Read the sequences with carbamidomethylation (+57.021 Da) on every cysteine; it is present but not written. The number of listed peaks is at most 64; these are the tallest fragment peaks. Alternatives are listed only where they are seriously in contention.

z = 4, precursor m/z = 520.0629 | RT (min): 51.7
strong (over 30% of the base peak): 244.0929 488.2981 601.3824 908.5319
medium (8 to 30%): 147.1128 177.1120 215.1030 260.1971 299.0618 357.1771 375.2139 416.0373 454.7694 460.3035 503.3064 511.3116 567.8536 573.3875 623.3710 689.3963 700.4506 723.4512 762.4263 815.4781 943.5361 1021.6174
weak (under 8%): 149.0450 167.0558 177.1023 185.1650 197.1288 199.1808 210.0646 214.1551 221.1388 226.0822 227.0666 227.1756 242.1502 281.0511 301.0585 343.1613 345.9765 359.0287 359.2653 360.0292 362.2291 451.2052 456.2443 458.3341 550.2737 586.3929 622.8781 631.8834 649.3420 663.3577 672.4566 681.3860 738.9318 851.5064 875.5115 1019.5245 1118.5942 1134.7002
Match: RFALLVDQLIGQHQVVLK
Certainty: almost certain, 99%
Molecular formula: C96H161N27O24 | Calculated mass: 2076.2208 Da | Precursor error: +0.8 ppm | Backbone bonds with an ion: 15 of 17 | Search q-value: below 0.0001 | Protein: Chemotaxis protein CheA (cheA1, Q0K4N4) | Taxon: Cupriavidus necator | Precursor neutral mass: 2076.222 Da
Fragment annotation:
y1 147.1128
y2 260.1971
y3 359.2653
y4 458.3341
y5 586.3929
y6 723.4512
y6++ 362.2291
y7 851.5064
y8 908.5319
y8++ 454.7694
y9 1021.6174
y9++ 511.3116
y10 1134.7002
y10++ 567.8536
y11++ 631.8834
y12++ 689.3963
y13++ 738.9318
b3 375.2139
b4 488.2981
b5 601.3824
b6 700.4506
b7 815.4781
b8 943.5361
y11-NH3++ 623.3710
a4 460.3035
a5 573.3875
a6 672.4566
internal LL-CO 199.1808
internal QL-CO 214.1551
internal VD 215.1030
internal LL 227.1756
internal QL 242.1502
internal DQ 244.0929
internal VDQ 343.1613
internal DQL 357.1771
internal GQHQ 451.2052
internal LVDQ 456.2443

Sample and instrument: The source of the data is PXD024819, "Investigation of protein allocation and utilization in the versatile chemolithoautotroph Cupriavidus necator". The sample material stems from Cupriavidus necator H16. The study asks how the chemolithoautotroph Cupriavidus necator H16 allocates its proteome across growth conditions. Cells were grown in chemostats limited by fructose, formate, succinate or ammonium, with the dilution (growth) rate raised stepwise from 0.05 to 0.25 per hour. Steady-state proteomes were quantified label-free and used to constrain a resource balance analysis model. Sample conditions: strain: H16 (DSM 428); genome: GCA_000009285.2; material: whole cells; setting: chemostat steady state; medium: minimal medium, ammonium limitation (fructose carbon source); dilution rate: 0.25 per hour. Proteolysis: trypsin. Acquisition details: instrument Q Exactive HF, fragmentation HCD.